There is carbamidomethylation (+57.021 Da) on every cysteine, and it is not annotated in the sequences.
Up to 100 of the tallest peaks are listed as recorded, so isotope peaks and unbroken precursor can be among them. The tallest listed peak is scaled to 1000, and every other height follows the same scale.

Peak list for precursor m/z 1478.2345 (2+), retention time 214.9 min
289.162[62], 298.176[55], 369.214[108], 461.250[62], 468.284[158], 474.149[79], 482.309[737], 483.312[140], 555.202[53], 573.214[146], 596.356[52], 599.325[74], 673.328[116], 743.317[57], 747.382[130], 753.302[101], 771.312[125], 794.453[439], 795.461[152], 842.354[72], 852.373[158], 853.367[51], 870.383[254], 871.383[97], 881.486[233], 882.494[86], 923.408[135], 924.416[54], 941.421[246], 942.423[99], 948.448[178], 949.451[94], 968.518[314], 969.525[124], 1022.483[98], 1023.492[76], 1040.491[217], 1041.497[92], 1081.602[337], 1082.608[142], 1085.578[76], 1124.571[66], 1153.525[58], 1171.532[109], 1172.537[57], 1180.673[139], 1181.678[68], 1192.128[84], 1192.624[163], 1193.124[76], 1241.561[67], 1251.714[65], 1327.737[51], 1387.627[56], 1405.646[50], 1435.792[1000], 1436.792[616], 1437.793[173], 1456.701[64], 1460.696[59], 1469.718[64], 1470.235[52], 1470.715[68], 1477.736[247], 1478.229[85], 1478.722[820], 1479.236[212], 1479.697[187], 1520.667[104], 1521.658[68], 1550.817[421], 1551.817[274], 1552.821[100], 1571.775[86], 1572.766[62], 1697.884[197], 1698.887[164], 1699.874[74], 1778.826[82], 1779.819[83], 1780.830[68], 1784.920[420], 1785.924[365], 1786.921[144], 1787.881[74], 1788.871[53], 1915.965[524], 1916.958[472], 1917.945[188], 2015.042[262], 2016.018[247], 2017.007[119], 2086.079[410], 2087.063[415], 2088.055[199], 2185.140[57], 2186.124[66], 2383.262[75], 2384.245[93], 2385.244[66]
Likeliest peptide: VDGDGEPTVAVMSFDPSAVLSSPTNPPLR
Conf.: fairly high, 90%
PTMs: none; Error: +7.2 ppm
Interpreted peaks: 298.176: internal PTV, 369.214: internal PTVA, 468.284: internal PTVAV, 482.309: y4+, 483.312: y4+ M+1, 555.202: b6-H2O+, 573.214: b6+, 596.356: y5+, 599.325: internal PTVAVM, 743.317: a8+, 753.302: b8-H2O+, 771.312: b8+, 794.453: y7+, 795.461: y7+ M+1, 852.373: b9-H2O+, 870.383: b9+, 871.383: b9+ M+1, 881.486: y8+, 882.494: y8+ M+1, 923.408: b10-H2O+, 924.416: b10-H2O+ M+1, 941.421: b10+, 942.423: b10+ M+1, 968.518: y9+, 969.525: y9+ M+1, 1022.483: b11-H2O+, 1023.492: b11-H2O+ M+1, 1040.491: b11+, 1041.497: b11+ M+1, 1081.602: y10+, 1082.608: y10+ M+1, 1153.525: b12-H2O+, 1171.532: b12+, 1172.537: b12+ M+1, 1180.673: y11+, 1181.678: y11+ M+1, 1192.128: y23++, 1192.624: y23++ M+1, 1193.124: y23++ M+2, 1251.714: y12+, 1387.627: b14-H2O+, 1405.646: b14+, 1435.792: y14+, 1436.792: y14+ M+1, 1437.793: y14+ M+2, 1469.718: p-NH3++, 1478.229: p++, 1520.667: b15+, 1521.658: b15+ M+1, 1550.817: y15+, 1551.817: y15+ M+1, 1552.821: y15+ M+2, 1697.884: y16+, 1698.887: y16+ M+1, 1784.920: y17+, 1785.924: y17+ M+1, 1786.921: y17+ M+2, 1915.965: y18+, 1916.958: y18+ M+1, 1917.945: y18+ M+2, 2015.042: y19+, 2086.079: y20+, 2185.140: y21+, 2383.262: y23+

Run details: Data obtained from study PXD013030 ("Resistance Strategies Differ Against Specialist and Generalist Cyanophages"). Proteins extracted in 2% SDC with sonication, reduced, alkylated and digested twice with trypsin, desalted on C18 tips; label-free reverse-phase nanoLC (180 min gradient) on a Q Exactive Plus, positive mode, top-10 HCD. Recorded for this sample: organism: Synechococcus; treatment: cyanophage infection. Proteins were subjected to digestion with trypsin. Precursor fragmentation: HCD.